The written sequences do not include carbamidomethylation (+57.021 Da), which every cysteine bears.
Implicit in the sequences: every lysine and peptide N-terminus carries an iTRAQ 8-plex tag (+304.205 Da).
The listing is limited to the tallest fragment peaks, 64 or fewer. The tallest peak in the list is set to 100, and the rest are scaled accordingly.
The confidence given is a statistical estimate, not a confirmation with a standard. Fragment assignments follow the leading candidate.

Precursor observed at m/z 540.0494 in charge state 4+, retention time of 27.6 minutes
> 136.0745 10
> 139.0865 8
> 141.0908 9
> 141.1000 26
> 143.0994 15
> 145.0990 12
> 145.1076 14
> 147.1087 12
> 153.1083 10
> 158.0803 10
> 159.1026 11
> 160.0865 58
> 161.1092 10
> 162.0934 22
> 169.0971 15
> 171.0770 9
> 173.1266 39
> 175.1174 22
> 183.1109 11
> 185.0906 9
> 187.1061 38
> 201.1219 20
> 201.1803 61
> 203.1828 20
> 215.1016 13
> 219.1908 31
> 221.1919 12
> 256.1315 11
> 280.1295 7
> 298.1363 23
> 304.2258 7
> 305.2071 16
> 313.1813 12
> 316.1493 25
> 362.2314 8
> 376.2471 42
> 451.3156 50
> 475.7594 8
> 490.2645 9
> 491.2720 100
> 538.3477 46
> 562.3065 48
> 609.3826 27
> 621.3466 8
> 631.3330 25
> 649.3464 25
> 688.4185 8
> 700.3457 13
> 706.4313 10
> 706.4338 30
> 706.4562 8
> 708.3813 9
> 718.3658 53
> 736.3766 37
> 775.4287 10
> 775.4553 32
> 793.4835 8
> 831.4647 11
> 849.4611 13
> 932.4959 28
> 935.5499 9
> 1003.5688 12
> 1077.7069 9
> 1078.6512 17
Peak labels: 491.2720 (b2), 718.3658 (b5-H2O), 451.3156 (y1), 562.3065 (b3), 538.3477 (y2), 376.2471 (b1), 173.1266 (int(SL-CO)), 187.1061 (int(VD-CO)), 736.3766 (b5), 775.4553 (y5-H2O), 706.4338 (y4), 932.4959 (b7-H2O), 609.3826 (y3), 141.1000 (int(PA-CO)), 316.1493 (int(TVD)), 631.3330 (b4-H2O), 649.3464 (b4), 298.1363 (int(TVD-H2O)), 201.1219 (int(SL)), 169.0971 (int(PA)), 215.1016 (int(VD)), 849.4611 (b6), 183.1109 (int(SL-H2O)), 831.4647 (b6-H2O), 708.3813 (a5), 185.0906 (int(SP)), 688.4185 (y4-H2O), 621.3466 (a4), 793.4835 (y5)
Interpretation: ADASSLTVDVTSPASK [99%]
Modified residues: only the fixed ones
Chemical formula: C78[13C]14H157N23[15N]2O33
Precursor mass error: -4.7 ppm
Backbone bonds with an ion: 11 of 15
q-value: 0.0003
Source protein: Golgi reassembly-stacking protein 2 (Gorasp2, Q99JX3)
Position in protein: 407-422
Protein's organism: Mus musculus
Neutral mass: 2156.168 Da

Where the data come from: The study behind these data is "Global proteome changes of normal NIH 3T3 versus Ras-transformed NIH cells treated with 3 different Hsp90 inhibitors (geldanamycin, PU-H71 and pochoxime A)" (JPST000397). Sample species: Mus musculus. Conditions of this sample: material: cultured fibroblast cells; time: 24 h treatment; medium: DMEM with 10% fetal bovine serum; mixed in run: normal NIH-3T3 and Ras-transformed NIH-3T3 cells treated with vehicle (DMSO), geldanamycin, PU-H71 or pochoxime A. Protease: trypsin. Spectrometer: TripleTOF 5600.